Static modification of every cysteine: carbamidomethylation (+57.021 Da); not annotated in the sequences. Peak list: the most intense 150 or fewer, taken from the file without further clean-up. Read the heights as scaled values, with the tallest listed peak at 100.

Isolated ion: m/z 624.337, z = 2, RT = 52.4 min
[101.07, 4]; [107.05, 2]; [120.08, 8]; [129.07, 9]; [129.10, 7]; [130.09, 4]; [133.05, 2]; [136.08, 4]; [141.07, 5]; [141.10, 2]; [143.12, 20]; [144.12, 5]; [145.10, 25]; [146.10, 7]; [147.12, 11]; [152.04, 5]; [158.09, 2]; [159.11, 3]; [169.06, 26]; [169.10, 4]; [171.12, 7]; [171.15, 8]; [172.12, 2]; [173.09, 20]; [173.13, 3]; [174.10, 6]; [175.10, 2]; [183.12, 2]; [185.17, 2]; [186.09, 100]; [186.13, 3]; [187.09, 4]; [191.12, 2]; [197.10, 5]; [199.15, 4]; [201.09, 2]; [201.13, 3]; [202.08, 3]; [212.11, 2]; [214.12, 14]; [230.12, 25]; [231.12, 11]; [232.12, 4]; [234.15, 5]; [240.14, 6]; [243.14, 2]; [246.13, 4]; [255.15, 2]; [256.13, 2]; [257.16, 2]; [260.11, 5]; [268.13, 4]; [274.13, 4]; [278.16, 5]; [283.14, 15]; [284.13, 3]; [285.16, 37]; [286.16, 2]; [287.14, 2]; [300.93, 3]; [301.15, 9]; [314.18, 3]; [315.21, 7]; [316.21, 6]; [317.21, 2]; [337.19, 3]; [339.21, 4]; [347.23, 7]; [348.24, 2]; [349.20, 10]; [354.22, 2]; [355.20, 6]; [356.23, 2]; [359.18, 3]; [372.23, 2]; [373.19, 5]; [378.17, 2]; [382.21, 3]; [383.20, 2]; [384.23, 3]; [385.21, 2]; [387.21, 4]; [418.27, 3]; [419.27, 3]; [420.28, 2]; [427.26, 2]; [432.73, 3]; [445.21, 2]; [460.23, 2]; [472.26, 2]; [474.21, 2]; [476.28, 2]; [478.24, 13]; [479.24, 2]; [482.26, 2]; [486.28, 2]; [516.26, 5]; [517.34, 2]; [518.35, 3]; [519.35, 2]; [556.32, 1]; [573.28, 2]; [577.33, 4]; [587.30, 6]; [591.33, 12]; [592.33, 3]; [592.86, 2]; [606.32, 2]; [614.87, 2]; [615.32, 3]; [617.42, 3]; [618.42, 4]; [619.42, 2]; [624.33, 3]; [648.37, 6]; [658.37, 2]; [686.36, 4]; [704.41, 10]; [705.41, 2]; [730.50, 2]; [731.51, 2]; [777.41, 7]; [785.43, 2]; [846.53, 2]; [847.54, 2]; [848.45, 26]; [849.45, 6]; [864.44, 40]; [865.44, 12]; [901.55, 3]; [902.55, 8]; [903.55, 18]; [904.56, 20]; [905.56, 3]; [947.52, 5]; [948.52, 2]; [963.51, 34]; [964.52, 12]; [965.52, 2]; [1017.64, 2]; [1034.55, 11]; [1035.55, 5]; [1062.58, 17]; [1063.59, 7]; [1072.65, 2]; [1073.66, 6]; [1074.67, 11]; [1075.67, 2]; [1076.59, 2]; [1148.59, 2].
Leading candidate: GQVVCIIEAMK 99%
Mods: only the fixed ones; Elemental formula: C53H94N14O16S2; Theoretical neutral mass: 1246.6414 Da; Explained intensity: 49%; Backbone bonds with an ion: 9 of 10; Source protein: Biotin carboxyl carrier protein of acetyl-CoA carboxylase (accB, A0A1D2L755); Protein positions: 108-118; Neutral mass: 1246.659 Da; Residues whose order the peaks leave open: G1-Q2
Fragment matches:
Imm-Q: 101.07
y1-H2O: 129.10
y1-NH3: 130.09
Imm-C(cam): 133.05
y1: 147.12
a2: 158.09
b2-NH3: 169.06
internal VV-CO: 171.15
internal EA-CO: 173.09
internal EA-CO M+1: 174.10
b2: 186.09
b2 M+1: 187.09
internal VV: 199.15
internal EA: 201.09
internal IE: 243.14
internal CI-CO: 246.13
a3: 257.16
internal VC: 260.11
b3-NH3: 268.13
internal CI: 274.13
y2: 278.16
b3: 285.16
b3 M+1: 286.16
internal IEA: 314.18
y3: 349.20
internal VVC: 359.18
internal VCI: 373.19
b4: 384.23
internal CII: 387.21
internal IIEA: 427.26
y7^2+: 432.73
y4-H2O: 460.23
internal VVCI: 472.26
y4: 478.24
y4 M+1: 479.24
y8^2+: 482.26
internal VCII: 486.28
internal CIIE: 516.26
y5: 591.33
y5 M+1: 592.33
y6: 704.41
y6 M+1: 705.41
y7: 864.44
y7 M+1: 865.44
y8: 963.51
y8 M+1: 964.52
y8 M+2: 965.52
y9: 1062.58
y9 M+1: 1063.59

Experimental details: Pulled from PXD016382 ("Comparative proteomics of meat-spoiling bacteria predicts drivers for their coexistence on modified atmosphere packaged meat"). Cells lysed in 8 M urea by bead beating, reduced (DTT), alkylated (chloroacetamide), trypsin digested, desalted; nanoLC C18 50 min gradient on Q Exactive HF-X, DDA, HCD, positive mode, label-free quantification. Sample details: material: bacterial cells; medium: meat simulation medium; time: exponential growth phase. Cleaved with trypsin. The mass spectrometer used was Q Exactive HF-X, with HCD as the fragmentation method.